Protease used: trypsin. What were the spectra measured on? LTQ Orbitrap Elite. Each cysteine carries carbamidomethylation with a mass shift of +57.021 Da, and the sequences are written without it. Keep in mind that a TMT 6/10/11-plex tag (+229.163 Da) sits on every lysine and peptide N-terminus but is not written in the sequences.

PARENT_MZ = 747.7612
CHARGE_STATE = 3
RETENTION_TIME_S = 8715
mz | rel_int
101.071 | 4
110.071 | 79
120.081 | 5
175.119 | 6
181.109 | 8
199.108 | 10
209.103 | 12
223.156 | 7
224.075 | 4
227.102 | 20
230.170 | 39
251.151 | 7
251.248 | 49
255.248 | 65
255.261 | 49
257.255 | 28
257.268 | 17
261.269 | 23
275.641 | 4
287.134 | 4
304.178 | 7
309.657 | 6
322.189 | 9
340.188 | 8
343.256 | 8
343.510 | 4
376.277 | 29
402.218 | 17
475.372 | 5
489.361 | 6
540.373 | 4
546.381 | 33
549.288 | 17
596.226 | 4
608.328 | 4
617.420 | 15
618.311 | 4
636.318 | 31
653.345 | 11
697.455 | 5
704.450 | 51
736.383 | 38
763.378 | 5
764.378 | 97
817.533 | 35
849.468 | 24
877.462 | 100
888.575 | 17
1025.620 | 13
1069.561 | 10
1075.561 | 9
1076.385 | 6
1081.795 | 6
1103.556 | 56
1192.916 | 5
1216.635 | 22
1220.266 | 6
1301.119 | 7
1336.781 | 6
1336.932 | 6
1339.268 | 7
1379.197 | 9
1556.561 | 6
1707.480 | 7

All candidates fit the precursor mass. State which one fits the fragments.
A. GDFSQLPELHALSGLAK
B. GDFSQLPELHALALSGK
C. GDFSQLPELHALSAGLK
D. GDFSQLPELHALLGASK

Select C (GDFSQLPELHALSAGLK).

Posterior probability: 0.99
Fragment annotation: 877.462 b6, 764.378 b5, 110.071 immonium H, 1103.556 b8, 704.450 y5, 230.170 cleaved tag, 736.383 a5, 817.533 y6, 546.381 y3, 636.318 b4, 376.277 y1, 849.468 a6, 1216.635 b9, 227.102 int. PE, 888.575 y7, 549.288 b3, 402.218 b2, 617.420 y4, 1025.620 y8, 209.103 int. HA, 199.108 int. PE-CO, 1075.561 a8, 322.189 int. LHA, 340.188 int. LPE, 181.109 int. HA-CO, 223.156 int. LH-CO, 251.151 int. LH, 489.361 y2, 120.081 immonium F, 618.311 b4-H2O, 101.071 immonium Q, 608.328 a4